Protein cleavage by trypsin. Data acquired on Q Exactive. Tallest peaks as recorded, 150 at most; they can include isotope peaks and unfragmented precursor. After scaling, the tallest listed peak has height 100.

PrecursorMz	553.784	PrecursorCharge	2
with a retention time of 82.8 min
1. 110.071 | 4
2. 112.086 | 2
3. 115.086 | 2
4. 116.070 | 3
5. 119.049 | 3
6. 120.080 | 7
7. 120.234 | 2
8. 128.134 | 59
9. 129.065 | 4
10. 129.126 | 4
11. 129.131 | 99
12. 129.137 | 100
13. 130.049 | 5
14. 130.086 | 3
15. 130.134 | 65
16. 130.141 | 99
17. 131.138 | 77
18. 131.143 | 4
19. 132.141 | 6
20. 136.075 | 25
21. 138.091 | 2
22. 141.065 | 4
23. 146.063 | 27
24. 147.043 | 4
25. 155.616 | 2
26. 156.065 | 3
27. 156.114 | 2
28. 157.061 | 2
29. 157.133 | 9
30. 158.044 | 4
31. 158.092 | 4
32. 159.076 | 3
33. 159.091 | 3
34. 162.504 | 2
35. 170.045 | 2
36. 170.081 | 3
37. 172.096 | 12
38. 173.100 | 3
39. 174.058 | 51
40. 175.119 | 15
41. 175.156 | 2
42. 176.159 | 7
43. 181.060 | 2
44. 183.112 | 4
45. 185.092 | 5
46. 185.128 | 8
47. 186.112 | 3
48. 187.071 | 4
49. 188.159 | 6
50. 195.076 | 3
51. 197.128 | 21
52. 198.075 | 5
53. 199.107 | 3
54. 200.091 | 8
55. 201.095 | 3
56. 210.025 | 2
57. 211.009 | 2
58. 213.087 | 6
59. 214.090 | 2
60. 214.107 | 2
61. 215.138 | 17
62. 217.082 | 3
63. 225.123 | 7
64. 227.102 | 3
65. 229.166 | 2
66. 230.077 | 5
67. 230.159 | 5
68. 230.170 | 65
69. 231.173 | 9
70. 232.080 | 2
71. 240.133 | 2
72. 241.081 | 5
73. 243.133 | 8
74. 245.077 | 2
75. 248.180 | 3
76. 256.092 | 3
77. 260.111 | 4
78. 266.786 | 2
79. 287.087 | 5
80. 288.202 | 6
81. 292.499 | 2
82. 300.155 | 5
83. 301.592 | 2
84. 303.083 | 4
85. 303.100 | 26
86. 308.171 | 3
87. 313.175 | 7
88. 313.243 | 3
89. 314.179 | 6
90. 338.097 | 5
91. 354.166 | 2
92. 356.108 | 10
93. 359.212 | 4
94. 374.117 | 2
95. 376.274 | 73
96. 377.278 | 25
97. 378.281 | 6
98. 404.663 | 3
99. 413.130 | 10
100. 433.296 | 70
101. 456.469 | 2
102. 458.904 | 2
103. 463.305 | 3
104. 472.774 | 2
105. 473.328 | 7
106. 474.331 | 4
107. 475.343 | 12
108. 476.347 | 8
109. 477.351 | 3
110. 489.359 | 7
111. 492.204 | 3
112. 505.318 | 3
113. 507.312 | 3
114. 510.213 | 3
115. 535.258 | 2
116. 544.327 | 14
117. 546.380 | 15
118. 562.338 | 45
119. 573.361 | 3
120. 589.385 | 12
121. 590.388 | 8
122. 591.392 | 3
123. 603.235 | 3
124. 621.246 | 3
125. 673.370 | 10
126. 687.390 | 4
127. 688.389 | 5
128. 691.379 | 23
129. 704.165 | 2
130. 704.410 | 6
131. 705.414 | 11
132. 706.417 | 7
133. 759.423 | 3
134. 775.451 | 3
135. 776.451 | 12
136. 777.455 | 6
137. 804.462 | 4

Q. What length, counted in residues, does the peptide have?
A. 7 residues in total.

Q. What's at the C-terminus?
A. Residue: lysine (K).

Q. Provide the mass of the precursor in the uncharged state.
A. The expression (m/z − 1.00728) × 2 evaluates to 1105.553 Da.

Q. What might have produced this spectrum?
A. {"[+42.0106]-MELEEGK[+229.1629]": "confident"}

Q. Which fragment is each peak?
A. 128.134 (tag reporter), 129.126 (tag reporter), 129.131 (tag reporter), 129.137 (tag reporter), 130.134 (tag reporter), 130.141 (tag reporter), 131.138 (tag reporter), 131.143 (tag reporter), 132.141 (tag reporter isotope), 146.063 (a1), 174.058 (b1), 230.170 (cleaved tag), 231.173 (cleaved tag isotope), 303.100 (b2), 376.274 (y1), 377.278 (y1 isotope), 378.281 (y1 2nd isotope), 433.296 (y2), 544.327 (y3-H2O), 562.338 (y3), 673.370 (y4-H2O), 691.379 (y4), 804.462 (y5)

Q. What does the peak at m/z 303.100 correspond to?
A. m/z 303.100 corresponds to b2, i.e. the first 2 residues (ME), charge 1+.